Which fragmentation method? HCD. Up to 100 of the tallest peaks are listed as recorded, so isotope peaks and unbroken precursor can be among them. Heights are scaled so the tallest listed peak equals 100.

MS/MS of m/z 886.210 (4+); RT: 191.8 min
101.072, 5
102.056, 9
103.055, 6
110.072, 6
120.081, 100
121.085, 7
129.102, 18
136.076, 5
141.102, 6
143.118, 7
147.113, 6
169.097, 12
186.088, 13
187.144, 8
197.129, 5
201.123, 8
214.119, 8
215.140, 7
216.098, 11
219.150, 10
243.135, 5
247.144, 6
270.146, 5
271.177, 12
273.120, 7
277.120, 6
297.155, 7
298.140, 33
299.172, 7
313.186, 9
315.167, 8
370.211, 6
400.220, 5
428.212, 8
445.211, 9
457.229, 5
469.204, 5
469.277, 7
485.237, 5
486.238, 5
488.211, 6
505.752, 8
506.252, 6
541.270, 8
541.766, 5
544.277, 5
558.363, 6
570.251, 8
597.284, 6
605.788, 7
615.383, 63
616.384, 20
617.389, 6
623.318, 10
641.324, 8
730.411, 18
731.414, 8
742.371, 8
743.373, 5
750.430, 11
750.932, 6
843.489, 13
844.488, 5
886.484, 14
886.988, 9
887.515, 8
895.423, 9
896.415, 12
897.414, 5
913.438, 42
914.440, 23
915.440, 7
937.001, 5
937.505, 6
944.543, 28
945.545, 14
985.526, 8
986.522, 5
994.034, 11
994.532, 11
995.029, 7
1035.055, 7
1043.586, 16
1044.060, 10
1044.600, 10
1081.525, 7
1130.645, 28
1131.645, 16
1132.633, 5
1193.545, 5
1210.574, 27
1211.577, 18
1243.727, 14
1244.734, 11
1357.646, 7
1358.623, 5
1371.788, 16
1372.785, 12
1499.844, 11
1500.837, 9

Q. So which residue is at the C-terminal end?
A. It is lysine (K).

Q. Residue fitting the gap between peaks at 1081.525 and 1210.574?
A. The spacing of 129.049 matches glutamate (E), whose residue mass is 129.043.

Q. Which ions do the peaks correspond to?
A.
* 147.113 = y1
* 558.363 = y5
* 615.383 = y6
* 730.411 = y7
* 843.489 = y8
* 944.543 = y9
* 1130.645 = y11
* 1243.727 = y12
* 1371.788 = y14
* 1499.844 = y16
* 750.430 = y16++
* 937.001 = y20++
* 994.034 = y21++
* 186.088 = b3
* 299.172 = b4
* 428.212 = b5
* 485.237 = b6
* 641.324 = b8
* 742.371 = b9
* 913.438 = b11
* 1081.525 = b13
* 1210.574 = b14
* 1357.646 = b15
* 129.102 = y1-H2O
* 985.526 = y21-NH3++
* 1035.055 = y22-NH3++
* 623.318 = b8-H2O
* 895.423 = b11-H2O
* 896.415 = b11-NH3
* 1193.545 = b14-NH3
* 101.072 = a2
* 271.177 = a4
* 400.220 = a5
* 141.102 = int PA-CO
* 169.097 = int PA
* 187.144 = int TI-CO
* 197.129 = int TI-H2O
* 201.123 = int VT
* 214.119 = int VN
* 215.140 = int TI
* 216.098 = int NT
* 219.150 = int FV-CO
* 243.135 = int LE
* 247.144 = int FV
* 273.120 = int TGN
* 277.120 = int EF
* 297.155 = int VNT-H2O
* 298.140 = int PAE
* 313.186 = int VVN
* 315.167 = int VNT
* 370.211 = int GPSK
* 445.211 = int PAEF
* 544.277 = int PAEFV
* 102.056 = immonium E
* 120.081 = immonium F
* 121.085 = immonium F iso1
* 616.384 = y6 iso1
* 617.389 = y6 iso2
* 731.414 = y7 iso1
* 743.373 = b9 iso1
* 750.932 = y16++ iso1
* 844.488 = y8 iso1
* 897.414 = b11-NH3 iso1
* 914.440 = b11 iso1
* 915.440 = b11 iso2
* 937.505 = y20++ iso1
* 945.545 = y9 iso1
* 994.532 = y21++ iso1
* 995.029 = y21++ iso2
* 1131.645 = y11 iso1
* 1211.577 = b14 iso1
* 1244.734 = y12 iso1
* 1372.785 = y14 iso1
* 1500.837 = y16 iso1

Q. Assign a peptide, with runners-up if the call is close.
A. GAGLEGGVTGNPAEFVVNTSNAGAGALSVTIDGPSKVK (prob. 99%)

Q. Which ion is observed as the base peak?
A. For m/z 120.081, the assignment is immonium F: the immonium ion of phenylalanine.

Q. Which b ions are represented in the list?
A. b3, b4, b5, b6, b8, b9, b11, b13, b14 and b15.

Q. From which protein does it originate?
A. Filamin-A (FLNA, P21333), residues 2436 to 2473.

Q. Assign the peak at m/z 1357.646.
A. What appears at m/z 1357.646 is b15, namely the first 15 residues (GAGLEGGVTGNPAEF), charge 1+.